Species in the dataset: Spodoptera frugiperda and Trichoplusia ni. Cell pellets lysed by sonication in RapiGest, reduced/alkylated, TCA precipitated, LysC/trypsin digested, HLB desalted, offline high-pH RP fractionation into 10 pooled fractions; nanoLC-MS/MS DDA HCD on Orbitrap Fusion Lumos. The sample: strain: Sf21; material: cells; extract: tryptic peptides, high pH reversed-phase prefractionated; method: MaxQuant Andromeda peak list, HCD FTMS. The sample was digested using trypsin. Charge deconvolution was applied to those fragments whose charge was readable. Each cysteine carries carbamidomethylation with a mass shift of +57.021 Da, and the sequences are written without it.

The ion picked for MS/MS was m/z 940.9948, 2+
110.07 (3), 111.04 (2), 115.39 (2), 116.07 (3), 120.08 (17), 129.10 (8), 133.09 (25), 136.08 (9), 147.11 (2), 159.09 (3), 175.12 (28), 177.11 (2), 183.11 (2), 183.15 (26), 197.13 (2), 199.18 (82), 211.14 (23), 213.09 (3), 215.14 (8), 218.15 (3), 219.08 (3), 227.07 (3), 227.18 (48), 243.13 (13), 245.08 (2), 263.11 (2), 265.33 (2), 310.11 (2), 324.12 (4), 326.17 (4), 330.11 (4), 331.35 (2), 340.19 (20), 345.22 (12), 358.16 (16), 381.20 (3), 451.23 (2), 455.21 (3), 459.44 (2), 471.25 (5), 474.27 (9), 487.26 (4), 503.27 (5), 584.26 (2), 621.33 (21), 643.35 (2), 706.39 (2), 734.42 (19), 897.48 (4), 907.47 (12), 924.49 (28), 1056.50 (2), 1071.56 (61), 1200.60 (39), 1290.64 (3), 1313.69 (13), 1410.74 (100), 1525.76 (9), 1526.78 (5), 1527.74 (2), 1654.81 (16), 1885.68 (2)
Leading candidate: ILEDPLEFW[Trp->Kynurenin]LFEAVR
Match probability: 90%
Chemical formula: C90H133N19O25
Calculated monoisotopic mass: 1879.9720 Da
Mass error: +1.6 ppm
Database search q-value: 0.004
Observed mass: 1879.975 Da
Residues whose order the peaks leave open: A13-V14
Ions assigned:
110.07 3 n/a
111.04 2 n/a
115.39 2 n/a
116.07 3 n/a
120.08 17 Imm-F
129.10 8 n/a
133.09 25 n/a
136.08 9 n/a
147.11 2 n/a
159.09 3 Imm-W
175.12 28 y1
177.11 2 n/a
183.11 2 n/a
183.15 26 internal-PL-28
197.13 2 n/a
199.18 82 a2
211.14 23 internal-PL
213.09 3 internal-DP
215.14 8 internal-LE-28
218.15 3 n/a
219.08 3 n/a
227.07 3 internal-ED-18
227.18 48 b2
243.13 13 internal-LE
245.08 2 internal-ED
263.11 2 n/a
265.33 2 n/a
310.11 2 n/a
324.12 4 n/a
326.17 4 internal-DPL
330.11 4 n/a
331.35 2 n/a
340.19 20 internal-PLE
345.22 12 y3
358.16 16 internal-LED
381.20 3 n/a
451.23 2 internal-FW[Trp->Kynurenin]L
455.21 3 internal-LEDP
459.44 2 n/a
471.25 5 b4
474.27 9 y4
487.26 4 n/a
503.27 5 n/a
584.26 2 n/a
621.33 21 y5
643.35 2 n/a
706.39 2 n/a
734.42 19 y6
897.48 4 n/a
907.47 12 y7-17
924.49 28 y7
1056.50 2 n/a
1071.56 61 y8
1200.60 39 y9
1290.64 3 n/a
1313.69 13 y10
1410.74 100 y11
1525.76 9 y12
1526.78 5 n/a
1527.74 2 n/a
1654.81 16 y13
1885.68 2 n/a